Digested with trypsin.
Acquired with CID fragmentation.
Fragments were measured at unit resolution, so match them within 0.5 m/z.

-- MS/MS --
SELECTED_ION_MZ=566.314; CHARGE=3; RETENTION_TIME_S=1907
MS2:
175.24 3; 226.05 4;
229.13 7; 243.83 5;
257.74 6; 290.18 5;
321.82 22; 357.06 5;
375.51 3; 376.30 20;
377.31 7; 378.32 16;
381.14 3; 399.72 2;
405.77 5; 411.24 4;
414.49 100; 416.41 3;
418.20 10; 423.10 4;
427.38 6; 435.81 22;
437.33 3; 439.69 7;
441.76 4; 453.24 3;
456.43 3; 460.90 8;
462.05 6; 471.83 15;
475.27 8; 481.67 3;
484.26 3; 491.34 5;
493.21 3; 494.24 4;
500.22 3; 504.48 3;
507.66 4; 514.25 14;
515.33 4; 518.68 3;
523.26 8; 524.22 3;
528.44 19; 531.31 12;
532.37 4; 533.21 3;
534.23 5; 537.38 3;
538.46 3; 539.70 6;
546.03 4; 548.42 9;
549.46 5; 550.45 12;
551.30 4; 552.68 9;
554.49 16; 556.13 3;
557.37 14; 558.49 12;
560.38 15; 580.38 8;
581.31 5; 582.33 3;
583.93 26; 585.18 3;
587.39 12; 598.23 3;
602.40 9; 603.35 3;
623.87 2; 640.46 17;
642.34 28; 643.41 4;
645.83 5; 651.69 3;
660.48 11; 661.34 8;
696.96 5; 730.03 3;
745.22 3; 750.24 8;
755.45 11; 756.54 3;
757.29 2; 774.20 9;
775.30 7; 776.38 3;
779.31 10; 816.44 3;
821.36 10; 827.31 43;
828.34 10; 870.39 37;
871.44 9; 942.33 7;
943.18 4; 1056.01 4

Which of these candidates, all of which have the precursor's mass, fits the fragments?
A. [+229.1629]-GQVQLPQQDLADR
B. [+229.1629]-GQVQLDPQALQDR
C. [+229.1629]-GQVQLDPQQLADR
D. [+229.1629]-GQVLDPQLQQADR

Chosen: B ([+229.1629]-GQVQLDPQALQDR).

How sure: 99%
Matched peaks: y7++ at 414.49 | y7+ at 827.31 | b6+ at 870.39 | b4+ at 642.34 | b9++ at 583.93 | b4++ at 321.82 | b6++ at 435.81 | y9++ at 528.44 | b10++ at 640.46 | b5++ at 378.32 | precursor-H2O+++ at 560.38 | y8++ at 471.83 | b3+ at 514.25 | y4+ at 531.31 | b5+ at 755.45 | y3+ at 418.20 | y7+ isotope at 828.34 | b6+ isotope at 871.44 | y5+ at 602.40 | b8++ at 548.42 | y2+ at 290.18 | y4+ isotope at 532.37 | b3+ isotope at 515.33 | b4+ isotope at 643.41 | y5+ isotope at 603.35 | b5+ isotope at 756.54